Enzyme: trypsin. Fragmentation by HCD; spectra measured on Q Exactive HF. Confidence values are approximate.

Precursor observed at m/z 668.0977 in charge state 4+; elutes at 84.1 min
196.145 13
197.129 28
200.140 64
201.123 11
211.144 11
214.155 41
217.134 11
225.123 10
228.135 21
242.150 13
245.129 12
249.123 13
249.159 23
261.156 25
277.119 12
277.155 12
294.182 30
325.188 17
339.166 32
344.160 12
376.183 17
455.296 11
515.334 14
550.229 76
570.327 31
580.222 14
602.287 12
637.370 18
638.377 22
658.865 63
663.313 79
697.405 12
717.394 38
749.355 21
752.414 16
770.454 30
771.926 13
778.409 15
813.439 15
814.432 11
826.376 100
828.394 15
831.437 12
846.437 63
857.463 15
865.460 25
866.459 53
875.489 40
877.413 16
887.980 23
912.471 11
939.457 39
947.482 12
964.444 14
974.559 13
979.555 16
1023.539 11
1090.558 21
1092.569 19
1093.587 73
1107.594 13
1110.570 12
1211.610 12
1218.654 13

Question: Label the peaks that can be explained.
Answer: 826.376 is y6, 663.313 is y5, 550.229 is y4, 846.437 is b7, 939.457 is y7, 717.394 is b6, 570.327 is b5, 261.156 is y2, 1090.558 is b9, 376.183 is y3, 325.188 is b3-NH3, 813.439 is b14-H2O 2+, 771.926 is b13 2+, 1218.654 is b10, 697.405 is internal PFKPIN, 277.155 is b5-NH3 2+, 912.471 is y15 2+, 211.144 is b2-NH3, 455.296 is b4

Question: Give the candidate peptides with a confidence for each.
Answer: KVNIDFEPFKPINTSLYLC(pam)DNK
Confidence in the match: very high
Competing matches: nothing close

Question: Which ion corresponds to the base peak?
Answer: Peak m/z 826.376 -> y6: the last 6 residues (YLCDNK), charge 1+.

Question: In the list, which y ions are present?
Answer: y2, y3, y4, y5, y6, y7 and y15.

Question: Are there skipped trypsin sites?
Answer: 1; cleavage was missed after K1.